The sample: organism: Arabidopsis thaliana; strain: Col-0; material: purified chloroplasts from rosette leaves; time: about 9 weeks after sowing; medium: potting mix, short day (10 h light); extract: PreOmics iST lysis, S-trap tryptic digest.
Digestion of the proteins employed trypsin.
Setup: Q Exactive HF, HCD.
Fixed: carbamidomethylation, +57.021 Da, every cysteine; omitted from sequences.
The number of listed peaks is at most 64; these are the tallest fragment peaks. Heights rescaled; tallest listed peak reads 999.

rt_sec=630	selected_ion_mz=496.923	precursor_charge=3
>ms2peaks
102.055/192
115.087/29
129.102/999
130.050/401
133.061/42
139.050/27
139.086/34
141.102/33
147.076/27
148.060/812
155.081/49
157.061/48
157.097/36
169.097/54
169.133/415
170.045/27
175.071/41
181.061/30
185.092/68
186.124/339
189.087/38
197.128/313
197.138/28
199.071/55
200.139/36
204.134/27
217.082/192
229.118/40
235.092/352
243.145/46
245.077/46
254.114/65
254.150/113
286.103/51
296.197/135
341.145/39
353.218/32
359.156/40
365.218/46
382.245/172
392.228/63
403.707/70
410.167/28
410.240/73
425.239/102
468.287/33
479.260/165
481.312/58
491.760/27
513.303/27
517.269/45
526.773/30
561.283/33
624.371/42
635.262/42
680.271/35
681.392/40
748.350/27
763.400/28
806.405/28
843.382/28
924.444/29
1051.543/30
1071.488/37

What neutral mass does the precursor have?
1487.747 Da. Working: subtract the proton mass 1.00728 from the m/z, then multiply by 3.

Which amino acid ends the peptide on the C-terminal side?
E, that is, glutamate.

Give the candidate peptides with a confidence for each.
{"GKPVVEAKPSSSSSE": 0.99}

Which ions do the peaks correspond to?
148.060  y(1)
235.092  y(2)
680.271  y(7)
186.124  b(2)
382.245  b(4)
481.312  b(5)
681.392  b(7)
130.050  y(1)-H2O
217.082  y(2)-H2O
169.097  b(2)-NH3
365.218  b(4)-NH3
296.197  internal-PVV
359.156  internal-PSSS
425.239  internal-PVVE
624.371  internal-PVVEAK
102.055  Imm-E

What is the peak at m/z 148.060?
The peak at m/z 148.060 is the ion y(1), which here means the last residue (E), charge 1+.

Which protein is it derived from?
Uncharacterized protein (AXX17_At1g22560, A0A178W2X9, Arabidopsis thaliana), residues 112 to 126; it is shared, with other genes numbering 1.

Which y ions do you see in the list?
y1, y2 and y7.